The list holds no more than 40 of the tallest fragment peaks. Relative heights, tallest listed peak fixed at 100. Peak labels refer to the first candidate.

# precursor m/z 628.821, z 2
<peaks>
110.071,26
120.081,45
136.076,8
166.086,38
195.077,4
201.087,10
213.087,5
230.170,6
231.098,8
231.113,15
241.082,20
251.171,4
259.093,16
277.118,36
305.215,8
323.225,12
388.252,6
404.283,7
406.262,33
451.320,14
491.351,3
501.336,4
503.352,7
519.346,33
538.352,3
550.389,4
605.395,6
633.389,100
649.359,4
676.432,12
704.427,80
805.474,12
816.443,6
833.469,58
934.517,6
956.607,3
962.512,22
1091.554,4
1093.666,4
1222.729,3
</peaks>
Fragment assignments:
120.081 → Imm-F
166.086 → y1
201.087 → int AE
231.098 → int EE-CO
241.082 → int EE-H2O
259.093 → int EE
277.118 → y2-H2O
305.215 → tag ion
406.262 → b1
491.351 → a2
501.336 → b2-H2O
519.346 → b2
605.395 → a3
633.389 → b3
676.432 → a4
704.427 → b4
805.474 → a5
816.443 → b5-NH3
833.469 → b5
934.517 → a6
962.512 → b6
1091.554 → b7
Best candidate: (tmtpro)-TLNAEEEF
Posterior probability: 0.99
Other possibilities: none close
Molecular formula: C49[13C]7H86N10[15N]2O20
Monoisotopic mass: 1255.6257 Da
Intensity explained: 80%
Protein: threonine--tRNA ligase (Tars3, A0A8I6AAW1)
Protein positions: 783-790

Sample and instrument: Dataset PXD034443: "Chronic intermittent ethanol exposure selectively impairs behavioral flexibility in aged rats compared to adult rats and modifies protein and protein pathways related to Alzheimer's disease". Taxonomy: Rattus norvegicus. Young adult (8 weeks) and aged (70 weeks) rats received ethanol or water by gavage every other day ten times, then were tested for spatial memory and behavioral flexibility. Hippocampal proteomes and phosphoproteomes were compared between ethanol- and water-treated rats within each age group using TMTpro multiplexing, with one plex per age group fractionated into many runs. The sample: material: hippocampus; time: young adult (8 weeks old at start); tmt mix: ethanol gavage and water gavage rats; fraction: 7. The proteins had been digested by trypsin. The experiment used Q Exactive HF as its mass spectrometer.